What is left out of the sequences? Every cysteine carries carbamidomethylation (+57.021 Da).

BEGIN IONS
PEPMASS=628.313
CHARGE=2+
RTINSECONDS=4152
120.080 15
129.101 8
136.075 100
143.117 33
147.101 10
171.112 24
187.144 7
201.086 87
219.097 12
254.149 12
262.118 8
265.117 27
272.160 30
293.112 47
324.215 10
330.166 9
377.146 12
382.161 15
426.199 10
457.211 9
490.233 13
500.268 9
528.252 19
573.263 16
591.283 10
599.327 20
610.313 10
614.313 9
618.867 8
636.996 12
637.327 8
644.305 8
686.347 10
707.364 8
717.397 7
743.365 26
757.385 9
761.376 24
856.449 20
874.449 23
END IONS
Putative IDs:
1. AVTLDGGFIYEA (prob. 99%)
PTMs: none
Theoretical neutral mass: 1254.6132 Da
Matched intensity: 69%
Bond coverage: 7 of 11
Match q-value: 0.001
Taxon: Homo sapiens
Order not fixed by the main ion series: A1-V2, L4-D5, E11-A12
Annotated peaks:
- 120.080: Imm-F
- 136.075: Imm-Y
- 143.117: a2+
- 171.112: b2+
- 201.086: y2-H2O+
- 219.097: y2+
- 254.149: b3-H2O+
- 262.118: int GGF
- 265.117: int YE-CO
- 272.160: b3+
- 293.112: int YE
- 330.166: int TLD
- 377.146: int DGGF
- 382.161: y3+
- 500.268: b5+
- 614.313: b7+
- 743.365: b8-H2O+
- 761.376: b8+
- 856.449: b9-H2O+

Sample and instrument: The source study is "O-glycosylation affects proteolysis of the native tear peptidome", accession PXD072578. Sampled organism(s): Homo sapiens. The sample: material: tear fluid; extract: endogenous peptides (10 kDa filtrate). Digestion enzyme: none used. Peptides were fragmented with HCD and the spectra were recorded on Orbitrap Eclipse.